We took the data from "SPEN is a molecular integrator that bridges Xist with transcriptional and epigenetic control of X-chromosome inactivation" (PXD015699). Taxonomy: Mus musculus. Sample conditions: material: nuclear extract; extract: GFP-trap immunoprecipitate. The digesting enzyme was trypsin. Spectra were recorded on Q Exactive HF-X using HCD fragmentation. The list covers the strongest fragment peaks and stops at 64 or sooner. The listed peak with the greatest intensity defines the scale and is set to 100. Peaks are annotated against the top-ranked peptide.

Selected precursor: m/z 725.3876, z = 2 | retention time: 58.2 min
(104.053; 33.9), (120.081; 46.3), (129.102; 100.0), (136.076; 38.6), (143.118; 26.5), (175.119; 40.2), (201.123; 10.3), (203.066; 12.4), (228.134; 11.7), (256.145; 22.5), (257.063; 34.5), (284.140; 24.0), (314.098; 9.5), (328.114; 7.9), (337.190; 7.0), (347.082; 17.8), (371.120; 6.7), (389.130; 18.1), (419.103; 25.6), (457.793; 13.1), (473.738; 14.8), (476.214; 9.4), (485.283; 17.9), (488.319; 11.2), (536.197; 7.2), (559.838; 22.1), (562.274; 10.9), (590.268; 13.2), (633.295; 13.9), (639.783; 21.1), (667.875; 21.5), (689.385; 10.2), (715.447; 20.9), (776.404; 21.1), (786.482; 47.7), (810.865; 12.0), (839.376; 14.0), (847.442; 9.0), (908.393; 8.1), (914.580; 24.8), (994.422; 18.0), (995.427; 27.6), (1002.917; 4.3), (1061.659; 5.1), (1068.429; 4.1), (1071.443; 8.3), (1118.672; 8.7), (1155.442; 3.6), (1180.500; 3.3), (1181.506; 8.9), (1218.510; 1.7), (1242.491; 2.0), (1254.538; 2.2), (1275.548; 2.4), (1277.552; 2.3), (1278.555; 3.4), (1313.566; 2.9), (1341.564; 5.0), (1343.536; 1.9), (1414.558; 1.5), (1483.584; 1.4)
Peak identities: {"175.119": "y1+ +R", "488.319": "y4+ +SLL", "715.447": "y6+ +NL", "786.482": "y7+ +A", "914.580": "y8+ +K", "457.793": "y8++", "1118.672": "y10+ +GF", "559.838": "y10++", "667.875": "y12++ +SE", "203.066": "b2+ +DS", "389.130": "b4+ +EG", "536.197": "b5+ +F", "314.098": "b3-H2O+", "371.120": "b4-H2O+", "120.081": "immonium F"}
Top hit: DSEGFKANLSLLR - high
Mods: none
Elemental formula: C63H104N18O21
Monoisotopic mass: 1448.7623 Da
Error: -1.2 ppm
Share of listed intensity explained: 32%
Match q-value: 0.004
Peptide ends: one end was not made by the enzyme